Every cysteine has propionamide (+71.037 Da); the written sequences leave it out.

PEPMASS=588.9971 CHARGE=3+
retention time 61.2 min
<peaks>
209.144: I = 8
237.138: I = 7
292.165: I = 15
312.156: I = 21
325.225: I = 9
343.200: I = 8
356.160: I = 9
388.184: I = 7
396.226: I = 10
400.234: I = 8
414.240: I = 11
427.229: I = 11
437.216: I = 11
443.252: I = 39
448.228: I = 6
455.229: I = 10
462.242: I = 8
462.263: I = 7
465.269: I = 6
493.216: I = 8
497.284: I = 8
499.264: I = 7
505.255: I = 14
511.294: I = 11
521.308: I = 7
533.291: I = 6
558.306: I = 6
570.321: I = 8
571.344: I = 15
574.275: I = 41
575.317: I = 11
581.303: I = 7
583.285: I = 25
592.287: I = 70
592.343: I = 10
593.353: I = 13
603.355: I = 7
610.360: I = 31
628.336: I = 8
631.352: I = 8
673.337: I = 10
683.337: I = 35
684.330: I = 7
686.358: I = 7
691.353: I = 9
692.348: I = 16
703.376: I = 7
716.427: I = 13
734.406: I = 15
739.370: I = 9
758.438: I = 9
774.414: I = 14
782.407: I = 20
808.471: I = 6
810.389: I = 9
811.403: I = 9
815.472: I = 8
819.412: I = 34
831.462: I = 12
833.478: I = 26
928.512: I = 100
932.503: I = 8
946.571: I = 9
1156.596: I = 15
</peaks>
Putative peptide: HVPGGGSVQIVYKPVDL, probability 0.99
Molecular formula: C81H129N21O23 | Mass error: +7.0 ppm | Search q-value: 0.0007 | Source protein: Microtubule-associated protein tau (MAPT, P10636) | Protein's organism: Homo sapiens | Observed mass: 1763.969 Da | Peptide ends: one end was not made by the enzyme | Order not shown by the fragments: H1-V2, P3-G5, P14-L17
Peak labels:
- y_4, 443.252
- y_5, 571.344
- y_6, 734.406
- y_7, 833.478
- y_8, 946.571
- b_2, 237.138
- b_5, 448.228
- b_6, 505.255
- b_7, 592.287
- b_8, 691.353
- b_9, 819.412
- b_10, 932.503
- y_7-H2O, 815.472
- y_8-NH3++, 465.269
- b_7-H2O, 574.275
- b_8-H2O, 673.337
- a_2, 209.144
- int(PVD), 312.156
- int(KPV), 325.225
- int(PGGGS), 356.160
- int(PGGGSV), 455.229

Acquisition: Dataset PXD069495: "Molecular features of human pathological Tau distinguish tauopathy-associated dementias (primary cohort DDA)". Organism: Homo sapiens. The sample: material: cerebral cortex; clinical group: Alzheimer disease; extract: sarkosyl-insoluble fraction. Protease for the digest: trypsin. Instrument used: timsTOF Pro.